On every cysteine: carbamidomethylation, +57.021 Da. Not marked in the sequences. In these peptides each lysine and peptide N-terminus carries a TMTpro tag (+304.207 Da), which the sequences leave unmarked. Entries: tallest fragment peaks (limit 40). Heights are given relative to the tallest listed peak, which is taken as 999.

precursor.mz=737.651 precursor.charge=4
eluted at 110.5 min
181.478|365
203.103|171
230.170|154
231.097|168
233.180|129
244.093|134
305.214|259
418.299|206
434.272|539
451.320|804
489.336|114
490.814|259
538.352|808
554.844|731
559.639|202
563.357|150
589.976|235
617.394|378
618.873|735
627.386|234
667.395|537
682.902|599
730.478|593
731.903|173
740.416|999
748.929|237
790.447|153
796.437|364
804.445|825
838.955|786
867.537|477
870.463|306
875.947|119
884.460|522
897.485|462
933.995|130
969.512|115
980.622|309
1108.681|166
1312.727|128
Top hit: LAQIHIQQQDQCVAITEESK
Conf.: confident
Mods: only the fixed ones | Formula: C114[13C]14H213N31[15N]4O41S | Monoisotopic mass: 2946.5730 Da | Matched intensity: 79% | Bonds covered: 19 of 19 | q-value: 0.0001 | Source protein: Dynactin subunit 3 (Dctn3, Q9Z0Y1) | Position in protein: 129-148 | Taxon: Mus musculus | Measured neutral mass: 2946.575 Da | Order taken from the database: none
Annotation: internal TE-CO at 203.103, internal TE at 231.097, internal QD at 244.093, whole tag at 305.214, b1 at 418.299, b5 2+ at 434.272, y1 at 451.320, b2 at 489.336, b6 2+ at 490.814, y2 at 538.352, b7 2+ at 554.844, b3 at 617.394, b8 2+ at 618.873, y3 at 667.395, b9 2+ at 682.902, b4 at 730.478, b10-NH3 2+ at 731.903, b10 2+ at 740.416, y4 at 796.437, b11 2+ at 804.445, b5 at 867.537, b12-NH3 2+ at 875.947, b12 2+ at 884.460, y5 at 897.485, b13 2+ at 933.995, b14 2+ at 969.512, b6 at 980.622, b7 at 1108.681

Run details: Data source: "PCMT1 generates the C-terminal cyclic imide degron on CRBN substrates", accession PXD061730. Species in the dataset: Homo sapiens and Mus musculus. Conditions of this sample: run type: fraction series; material: hippocampus; tmt channels: wild type and Crbn knockout mice (4 each); fraction: 7. Proteolysis: trypsin. How were the spectra acquired? On Orbitrap Eclipse, using HCD.